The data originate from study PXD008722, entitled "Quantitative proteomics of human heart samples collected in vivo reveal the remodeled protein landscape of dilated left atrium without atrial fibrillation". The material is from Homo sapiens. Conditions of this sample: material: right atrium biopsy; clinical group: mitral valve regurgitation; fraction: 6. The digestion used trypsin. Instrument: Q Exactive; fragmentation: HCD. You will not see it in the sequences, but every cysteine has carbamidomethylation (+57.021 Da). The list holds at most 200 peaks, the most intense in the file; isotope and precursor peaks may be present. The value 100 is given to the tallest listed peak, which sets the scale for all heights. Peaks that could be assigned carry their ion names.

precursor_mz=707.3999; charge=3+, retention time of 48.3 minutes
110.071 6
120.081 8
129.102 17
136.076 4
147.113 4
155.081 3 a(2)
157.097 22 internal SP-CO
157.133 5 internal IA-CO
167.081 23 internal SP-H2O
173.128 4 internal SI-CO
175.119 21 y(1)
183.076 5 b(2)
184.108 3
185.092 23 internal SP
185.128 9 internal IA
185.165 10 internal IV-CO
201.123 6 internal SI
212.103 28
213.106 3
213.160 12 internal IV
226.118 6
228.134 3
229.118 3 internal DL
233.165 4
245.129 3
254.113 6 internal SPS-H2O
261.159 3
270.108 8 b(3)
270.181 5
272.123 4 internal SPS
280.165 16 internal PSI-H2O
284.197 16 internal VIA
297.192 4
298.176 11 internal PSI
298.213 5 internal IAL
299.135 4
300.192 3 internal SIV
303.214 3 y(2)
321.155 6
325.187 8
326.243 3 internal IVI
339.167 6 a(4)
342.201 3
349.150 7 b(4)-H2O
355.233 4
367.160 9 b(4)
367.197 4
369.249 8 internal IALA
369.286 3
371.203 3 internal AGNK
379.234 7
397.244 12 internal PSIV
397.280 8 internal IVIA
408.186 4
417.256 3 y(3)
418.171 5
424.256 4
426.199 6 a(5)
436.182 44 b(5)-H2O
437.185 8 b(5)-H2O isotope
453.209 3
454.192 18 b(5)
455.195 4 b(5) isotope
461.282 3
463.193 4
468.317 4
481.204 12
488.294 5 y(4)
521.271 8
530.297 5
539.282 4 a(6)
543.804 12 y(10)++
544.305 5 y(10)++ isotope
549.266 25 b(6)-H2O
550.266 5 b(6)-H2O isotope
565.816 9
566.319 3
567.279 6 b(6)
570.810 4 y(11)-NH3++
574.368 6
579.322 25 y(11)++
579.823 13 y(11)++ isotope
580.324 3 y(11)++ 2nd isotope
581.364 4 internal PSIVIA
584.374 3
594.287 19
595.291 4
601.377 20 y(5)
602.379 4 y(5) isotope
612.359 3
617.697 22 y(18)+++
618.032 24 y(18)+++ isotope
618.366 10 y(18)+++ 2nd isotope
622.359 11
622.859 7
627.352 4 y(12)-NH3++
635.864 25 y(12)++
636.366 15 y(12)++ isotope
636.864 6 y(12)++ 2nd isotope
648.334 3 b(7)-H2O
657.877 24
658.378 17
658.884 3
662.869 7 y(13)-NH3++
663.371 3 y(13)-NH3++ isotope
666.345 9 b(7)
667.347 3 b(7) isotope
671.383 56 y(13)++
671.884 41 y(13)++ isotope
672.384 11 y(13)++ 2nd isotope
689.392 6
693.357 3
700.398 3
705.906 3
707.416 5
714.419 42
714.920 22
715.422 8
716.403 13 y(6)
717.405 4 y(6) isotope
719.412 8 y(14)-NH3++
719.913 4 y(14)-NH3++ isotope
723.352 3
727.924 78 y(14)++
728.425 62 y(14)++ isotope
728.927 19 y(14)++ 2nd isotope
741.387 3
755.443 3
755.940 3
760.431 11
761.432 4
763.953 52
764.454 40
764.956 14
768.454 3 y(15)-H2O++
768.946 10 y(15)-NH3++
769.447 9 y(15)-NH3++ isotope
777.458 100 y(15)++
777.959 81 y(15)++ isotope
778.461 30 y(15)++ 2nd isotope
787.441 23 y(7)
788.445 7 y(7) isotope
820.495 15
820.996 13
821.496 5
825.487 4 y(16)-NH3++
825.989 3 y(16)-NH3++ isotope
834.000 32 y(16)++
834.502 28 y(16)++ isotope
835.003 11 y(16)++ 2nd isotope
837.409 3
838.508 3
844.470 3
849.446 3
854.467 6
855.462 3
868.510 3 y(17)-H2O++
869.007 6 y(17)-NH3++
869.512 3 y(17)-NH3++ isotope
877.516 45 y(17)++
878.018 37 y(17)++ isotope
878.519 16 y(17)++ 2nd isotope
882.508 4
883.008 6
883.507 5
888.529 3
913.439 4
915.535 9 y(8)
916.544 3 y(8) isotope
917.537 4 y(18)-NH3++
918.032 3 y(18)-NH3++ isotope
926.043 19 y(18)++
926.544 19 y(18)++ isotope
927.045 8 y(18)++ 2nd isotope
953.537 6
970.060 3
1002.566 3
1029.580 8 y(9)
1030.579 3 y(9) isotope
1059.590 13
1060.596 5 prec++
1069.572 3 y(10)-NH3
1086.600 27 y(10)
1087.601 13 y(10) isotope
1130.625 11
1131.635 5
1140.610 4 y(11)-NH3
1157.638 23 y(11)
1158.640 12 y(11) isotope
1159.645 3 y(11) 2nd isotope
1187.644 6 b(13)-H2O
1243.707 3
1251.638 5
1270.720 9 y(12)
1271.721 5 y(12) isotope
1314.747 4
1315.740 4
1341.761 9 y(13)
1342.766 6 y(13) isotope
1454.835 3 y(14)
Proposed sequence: (-17.03)-QASPSIVIALAGNKADLANKR
Conf.: firm, 99%
Other possibilities: none in contention
Calculated mass: 2119.1750 Da; Cleavages seen: 19 of 20; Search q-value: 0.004; Protein's organism: Homo sapiens; Residues whose order the peaks leave open: Q1-A2